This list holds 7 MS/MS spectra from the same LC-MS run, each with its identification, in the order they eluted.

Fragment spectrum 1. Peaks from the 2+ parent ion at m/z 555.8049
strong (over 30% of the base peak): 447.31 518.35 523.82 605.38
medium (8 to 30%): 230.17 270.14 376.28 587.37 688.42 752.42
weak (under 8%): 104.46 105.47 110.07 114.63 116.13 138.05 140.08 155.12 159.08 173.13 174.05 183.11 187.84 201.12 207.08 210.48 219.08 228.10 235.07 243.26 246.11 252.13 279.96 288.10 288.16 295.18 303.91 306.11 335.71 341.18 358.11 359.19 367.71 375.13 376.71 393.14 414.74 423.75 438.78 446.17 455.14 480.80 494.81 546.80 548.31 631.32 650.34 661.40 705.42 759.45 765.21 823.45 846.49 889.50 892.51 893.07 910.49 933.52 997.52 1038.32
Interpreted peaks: y1 +K[TMT6plex] = 376.28; y2 +A = 447.31; y3 +A = 518.35; y4 +S = 605.38; y5 +M[Oxidation] = 752.42; y5²⁺ = 376.71; y6 +A = 823.45; y7 +S = 910.49; y8 +S = 997.52; b2 +LS = 201.12; b3 +S = 288.16; b4 +A = 359.19; y4-H2O = 587.37; y5-CH4SO = 688.42; y5-H2O²⁺ = 367.71; y6-CH4SO = 759.45; y7-CH4SO = 846.49; y8-CH4SO = 933.52; b2-H2O = 183.11; b3-H2O = 270.14; b4-H2O = 341.18; a2 = 173.13; precursor-H2O²⁺ = 546.80; internal-SA = 159.08; internal-M[Oxidation]S-CO = 207.08; internal-AM[Oxidation] = 219.08; internal-SSA-H2O = 228.10; internal-M[Oxidation]S = 235.07; internal-SSA = 246.11; internal-SAM[Oxidation]-H2O = 288.10; internal-SAM[Oxidation] = 306.11; internal-SSAM[Oxidation] = 393.14; intact tag = 230.17
Rank 1: LSSAM[Oxidation]SAAK[TMT6plex]
ID confidence: 0.99

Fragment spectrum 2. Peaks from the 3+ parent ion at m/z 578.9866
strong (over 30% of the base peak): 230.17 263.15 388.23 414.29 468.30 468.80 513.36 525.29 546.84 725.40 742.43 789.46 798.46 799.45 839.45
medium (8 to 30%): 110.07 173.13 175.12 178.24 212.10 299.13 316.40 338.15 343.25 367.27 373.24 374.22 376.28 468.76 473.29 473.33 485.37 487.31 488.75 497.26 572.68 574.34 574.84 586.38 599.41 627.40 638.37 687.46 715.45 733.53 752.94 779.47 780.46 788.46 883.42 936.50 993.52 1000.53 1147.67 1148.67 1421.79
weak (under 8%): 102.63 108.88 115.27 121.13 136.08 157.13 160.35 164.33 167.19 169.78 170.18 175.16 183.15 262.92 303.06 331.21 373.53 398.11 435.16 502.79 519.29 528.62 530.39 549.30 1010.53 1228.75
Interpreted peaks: y1 +R = 175.12; y3 +GV = 331.21; y4 +G = 388.23; y5 +H = 525.29; y5²⁺ = 263.15; y6 +L = 638.37; y7 +S = 725.40; y8 +N = 839.45; y9 +P = 936.50; y9²⁺ = 468.76; y10 +G = 993.52; y10²⁺ = 497.26; b1 +[TMT6plex]-L = 343.25; b2 +A = 414.29; b3 +V = 513.36; b4 +N = 627.40; b5 +N[Deamidated] = 742.43; b6 +G = 799.45; y10-NH3²⁺ = 488.75; a3 = 485.37; a4 = 599.41; internal-PN = 212.10; internal-PNS = 299.13; immonium H = 110.07; intact tag = 230.17
Rank 1: [TMT6plex]-LAVNN[Deamidated]GPNSLHGGVR
ID confidence: 0.99

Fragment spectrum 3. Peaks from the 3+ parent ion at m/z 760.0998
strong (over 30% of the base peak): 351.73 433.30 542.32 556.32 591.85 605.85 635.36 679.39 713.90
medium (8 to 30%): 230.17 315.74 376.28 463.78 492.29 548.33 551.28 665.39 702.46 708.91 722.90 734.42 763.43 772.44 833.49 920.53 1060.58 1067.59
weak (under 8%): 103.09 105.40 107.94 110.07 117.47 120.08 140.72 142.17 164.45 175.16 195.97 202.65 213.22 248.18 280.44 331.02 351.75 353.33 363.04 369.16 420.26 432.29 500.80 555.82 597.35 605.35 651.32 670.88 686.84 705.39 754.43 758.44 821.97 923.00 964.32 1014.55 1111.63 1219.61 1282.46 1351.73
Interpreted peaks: y1 +K[TMT6plex] = 376.28; y2 +G = 433.30; y3 +N[Deamidated] = 548.33; y4 +S = 635.36; y5 +V = 734.42; y6 +V = 833.49; y7 +S = 920.53; y8 +F = 1067.59; y11 +GQV = 1351.73; b2 +[TMT6plex]-K[TMT6plex]D = 702.46; b2²⁺ = 351.73; b3²⁺ +H = 420.26; b4²⁺ +S = 463.78; b5²⁺ +G = 492.29; b6 +Q = 1111.63; b6²⁺ = 556.32; b7²⁺ +V = 605.85; b8²⁺ +F = 679.39; b9²⁺ +S = 722.90; b10²⁺ +V = 772.44; b11²⁺ +V = 821.97; b13²⁺ +SN[Deamidated] = 923.00; b9-H2O²⁺ = 713.90; b10-H2O²⁺ = 763.43; immonium H = 110.07; immonium F = 120.08; intact tag = 230.17
Rank 1: [TMT6plex]-K[TMT6plex]DHSGQVFSVVSN[Deamidated]GK[TMT6plex] via the M+1 peak
ID confidence: 0.90

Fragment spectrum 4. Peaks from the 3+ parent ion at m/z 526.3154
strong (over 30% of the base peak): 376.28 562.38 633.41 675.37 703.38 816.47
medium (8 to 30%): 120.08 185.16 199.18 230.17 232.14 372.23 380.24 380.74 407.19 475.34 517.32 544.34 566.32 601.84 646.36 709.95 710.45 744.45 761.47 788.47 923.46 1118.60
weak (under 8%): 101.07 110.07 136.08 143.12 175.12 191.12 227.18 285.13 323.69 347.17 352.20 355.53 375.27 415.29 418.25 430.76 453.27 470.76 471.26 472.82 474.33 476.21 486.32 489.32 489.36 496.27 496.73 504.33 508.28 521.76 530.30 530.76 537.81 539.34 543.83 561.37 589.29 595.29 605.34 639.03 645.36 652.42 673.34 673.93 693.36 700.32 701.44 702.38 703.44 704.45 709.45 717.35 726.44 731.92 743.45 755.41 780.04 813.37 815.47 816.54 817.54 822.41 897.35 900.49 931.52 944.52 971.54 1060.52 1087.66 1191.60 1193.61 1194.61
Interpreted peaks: y1 +K[TMT6plex] = 376.28; y2 +V = 475.34; y4²⁺ +RE = 380.74; b3 +[TMT6plex]-SLS = 517.32; b5 +GE = 703.38; b6 +L = 816.47; y4-NH3²⁺ = 372.23; a3 = 489.32; a6 = 788.47; intact tag = 230.17
Rank 1: [TMT6plex]-SLSGELREVK[TMT6plex] via the M+1 peak
ID confidence: 0.85

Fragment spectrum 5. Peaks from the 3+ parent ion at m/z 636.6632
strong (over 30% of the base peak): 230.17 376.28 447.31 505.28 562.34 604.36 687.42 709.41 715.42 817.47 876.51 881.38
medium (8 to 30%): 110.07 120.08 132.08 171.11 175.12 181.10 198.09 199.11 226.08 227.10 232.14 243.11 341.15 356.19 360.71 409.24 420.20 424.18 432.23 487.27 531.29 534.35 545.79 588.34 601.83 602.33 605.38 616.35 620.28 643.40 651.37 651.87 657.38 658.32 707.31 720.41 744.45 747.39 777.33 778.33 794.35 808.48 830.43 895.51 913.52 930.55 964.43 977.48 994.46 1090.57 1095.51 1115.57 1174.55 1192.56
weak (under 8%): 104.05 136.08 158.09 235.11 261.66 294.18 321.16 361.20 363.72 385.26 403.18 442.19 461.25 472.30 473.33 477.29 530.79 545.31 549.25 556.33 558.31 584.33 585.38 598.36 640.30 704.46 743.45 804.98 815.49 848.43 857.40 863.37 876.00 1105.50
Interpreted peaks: y1 +R = 175.12; y3 +NM = 420.20; y4 +E = 549.25; y5 +A = 620.28; y6 +S = 707.31; y7 +S = 794.35; y8 +S = 881.38; y9 +I = 994.46; y10 +T = 1095.51; y11 +P = 1192.56; b3 +[TMT6plex]-SST = 505.28; b4 +P = 602.33; b5 +L = 715.42; b7 +PT = 913.52; y1-NH3 = 158.09; y3-NH3 = 403.18; y8-H2O = 863.37; y11-H2O = 1174.55; b3-H2O = 487.27; b4-H2O = 584.33; b7-H2O = 895.51; a3 = 477.29; a5 = 687.42; immonium M = 104.05; intact tag = 230.17
Rank 1: [TMT6plex]-SSTPLPTISSSAENMR via the M+1 peak
ID confidence: 0.99

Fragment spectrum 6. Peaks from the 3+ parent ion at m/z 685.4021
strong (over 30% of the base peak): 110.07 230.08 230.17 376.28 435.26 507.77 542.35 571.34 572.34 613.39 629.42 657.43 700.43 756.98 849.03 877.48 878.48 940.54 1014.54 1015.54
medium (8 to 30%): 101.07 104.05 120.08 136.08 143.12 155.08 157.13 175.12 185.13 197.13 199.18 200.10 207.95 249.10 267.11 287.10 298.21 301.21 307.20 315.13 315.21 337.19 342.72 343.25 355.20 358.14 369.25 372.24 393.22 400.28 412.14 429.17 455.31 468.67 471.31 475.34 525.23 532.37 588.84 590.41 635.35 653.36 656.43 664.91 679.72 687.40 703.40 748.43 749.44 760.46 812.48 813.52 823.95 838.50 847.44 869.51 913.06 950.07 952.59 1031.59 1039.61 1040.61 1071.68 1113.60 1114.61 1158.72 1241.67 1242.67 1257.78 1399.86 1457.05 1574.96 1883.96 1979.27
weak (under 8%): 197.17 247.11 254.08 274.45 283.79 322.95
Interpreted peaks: y1 +R = 175.12; y7 = 1071.68; y8 +S = 1158.72; y9 +V = 1257.78; y10²⁺ +A = 664.91; y11 +A = 1399.86; y11²⁺ = 700.43; y12²⁺ +L = 756.98; y13²⁺ +I = 813.52; y14²⁺ +A = 849.03; y16²⁺ +GA = 913.06; b2 +ND = 230.08; b3 +G = 287.10; b4 +A = 358.14; b5 +A = 429.17; b17²⁺ = 940.54; b5-NH3 = 412.14; b6-NH3 = 525.23; b10-H2O = 878.48; internal-GAA = 200.10; internal-AIL = 298.21; internal-DGAA = 315.13; internal-AAIL = 369.25; immonium Q = 101.07; intact tag = 230.17
Rank 1: NDGAAILAAVSNIAQK[TMT6plex]IR
ID confidence: 0.99

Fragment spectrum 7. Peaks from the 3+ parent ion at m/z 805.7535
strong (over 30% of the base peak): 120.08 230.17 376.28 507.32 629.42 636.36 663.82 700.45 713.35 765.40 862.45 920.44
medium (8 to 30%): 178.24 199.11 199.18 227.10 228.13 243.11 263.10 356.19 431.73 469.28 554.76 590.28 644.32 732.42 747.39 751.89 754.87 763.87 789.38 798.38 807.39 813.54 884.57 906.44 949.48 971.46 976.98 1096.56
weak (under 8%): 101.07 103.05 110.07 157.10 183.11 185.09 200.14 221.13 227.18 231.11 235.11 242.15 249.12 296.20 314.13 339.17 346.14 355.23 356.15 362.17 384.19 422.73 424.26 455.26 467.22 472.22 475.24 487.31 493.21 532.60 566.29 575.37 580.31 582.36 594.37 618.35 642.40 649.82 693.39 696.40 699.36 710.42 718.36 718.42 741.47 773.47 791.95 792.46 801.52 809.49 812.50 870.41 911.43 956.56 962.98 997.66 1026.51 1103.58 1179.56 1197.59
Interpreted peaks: y1 +K[TMT6plex] = 376.28; y2 +M = 507.32; y3 +E = 636.36; y4 +E = 765.40; y5 +P = 862.45; y5²⁺ = 431.73; y6 +S = 949.48; y6²⁺ = 475.24; y7 +F = 1096.56; y8 +T = 1197.59; b2 +IL = 227.18; b3 +Q = 355.23; b4 +N = 469.28; b5 +I = 582.36; b6 +Q = 710.42; b7 +V = 809.49; b8 +F = 956.56; y3-H2O = 618.35; y4-H2O = 747.39; y5-H2O²⁺ = 422.73; b6-NH3 = 693.39; b7-NH3 = 792.46; a2 = 199.18; internal-SPE = 314.13; internal-PEE = 356.15; internal-LQN = 356.19; internal-VFD = 362.17; internal-NIQV = 455.26; immonium Q = 101.07; immonium F = 120.08; intact tag = 230.17
Rank 1: ILQNIQVFDFTFSPEEMK[TMT6plex]
ID confidence: 0.99

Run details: Material from Felis catus was analysed. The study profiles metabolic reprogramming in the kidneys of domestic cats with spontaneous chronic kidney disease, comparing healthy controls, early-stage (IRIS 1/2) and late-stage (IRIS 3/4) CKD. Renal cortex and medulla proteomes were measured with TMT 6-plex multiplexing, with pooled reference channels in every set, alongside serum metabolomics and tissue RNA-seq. Experimental condition: material: kidney medulla. Digestion was done with trypsin. Mass spectrometer: Orbitrap Fusion Lumos.